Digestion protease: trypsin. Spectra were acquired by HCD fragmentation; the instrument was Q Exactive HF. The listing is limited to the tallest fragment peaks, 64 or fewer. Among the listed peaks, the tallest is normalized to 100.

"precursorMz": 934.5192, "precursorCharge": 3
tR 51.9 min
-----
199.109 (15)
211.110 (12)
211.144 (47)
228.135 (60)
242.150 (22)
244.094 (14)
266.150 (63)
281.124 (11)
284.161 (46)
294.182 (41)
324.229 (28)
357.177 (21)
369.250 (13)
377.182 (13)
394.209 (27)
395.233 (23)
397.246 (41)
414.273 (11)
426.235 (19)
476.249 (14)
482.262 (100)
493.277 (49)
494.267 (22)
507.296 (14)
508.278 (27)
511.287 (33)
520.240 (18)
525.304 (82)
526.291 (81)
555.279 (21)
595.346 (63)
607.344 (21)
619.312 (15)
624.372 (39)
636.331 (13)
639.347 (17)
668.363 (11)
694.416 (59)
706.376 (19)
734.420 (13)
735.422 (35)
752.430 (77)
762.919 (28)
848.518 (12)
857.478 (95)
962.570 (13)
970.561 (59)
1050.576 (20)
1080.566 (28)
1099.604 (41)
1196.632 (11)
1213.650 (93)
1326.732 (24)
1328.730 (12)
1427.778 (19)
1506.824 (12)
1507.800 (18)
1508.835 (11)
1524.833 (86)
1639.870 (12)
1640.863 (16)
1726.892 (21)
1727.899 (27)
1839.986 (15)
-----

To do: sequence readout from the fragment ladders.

For the precursor at m/z 934.5192 in charge state 3+, the neutral mass is 2800.536 Da.

y ladder, starting at 19.018 for water plus a proton, read from the C-terminus:
y2 294.182: +275.164 = a gap that could be F + K
y3 395.233: +101.051 = T
y4 482.262: +87.029 = S
y5 595.346: +113.084 = L/I
y6 694.416: +99.070 = V
y7 857.478: +163.062 = Y
y8 970.561: +113.083 = L/I
y9 1099.604: +129.043 = E
y10 1213.650: +114.046 = N
y11 1326.732: +113.082 = L/I
y12 1427.778: +101.046 = T
y13 1524.833: +97.055 = P
y14 1639.870: +115.037 = D
y15 1726.892: +87.022 = S
y16 1839.986: +113.094 = L/I
Remaining mass between the last y ion and MH+: 961.56 = a stretch of undetermined residues

The b-ion series, read from the N-terminus, with a start of 1.007 (one proton):
b2 228.135: +227.128 = a gap that could be A + R, or L/I + N, or Q + V
b? 511.287: +283.152 = a gap that could be P + W
b? 624.372: +113.085 = L/I
b? 752.430: +128.058 = Q
b? 962.570: +210.140 = a gap that could be L/I + P

These singly charged ions give only part of the sequence: <227.128><283.152>LQ<210.140>LSDPTLNELYVLST<275.164>. Mass does not tell L from I, so L stands for either.

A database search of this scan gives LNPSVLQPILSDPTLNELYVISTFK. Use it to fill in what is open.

227.128 Da is LN, whose residues add up to 227.127.
283.152 Da is PSV, whose residues add up to 283.153.
210.140 Da is PI, whose residues add up to 210.137.
275.164 Da is FK, whose residues add up to 275.163.
The whole peptide comes to 2800.526 Da, against 2800.536 measured.

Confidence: firm
Ions assigned: y4 = 482.262; y7 = 857.478; y10 = 1213.650; y13 = 1524.833; internal PSVLQ = 525.304; internal PILSD = 526.291; b7 = 752.430; internal PSV-H2O = 266.150; y5 = 595.346; b2 = 228.135; y8 = 970.561; y6 = 694.416; b5-H2O = 493.277; internal PI = 211.144; internal PSV = 284.161; y9 = 1099.604; y2 = 294.182; internal PSVL = 397.246; b6 = 624.372; b5 = 511.287; y13++ = 762.919; internal PIL = 324.229; b4-H2O = 394.209; y15 13C = 1727.899; y11 = 1326.732; y3 = 395.233; internal LQ = 242.150; y15 = 1726.892; internal LNE = 357.177; internal PTLNE = 555.279; b6-NH3 = 607.344; y12 = 1427.778; internal PTLN = 426.235; internal NELY = 520.240; y13-NH3 = 1507.800; y14 13C = 1640.863; internal PT = 199.109; y16 = 1839.986; internal NE = 244.094; b7-H2O = 734.420; b9 = 962.570; y13-H2O = 1506.824; y14 = 1639.870; b2-NH3 = 211.110; y10-NH3 = 1196.632; internal PTLNEL = 668.363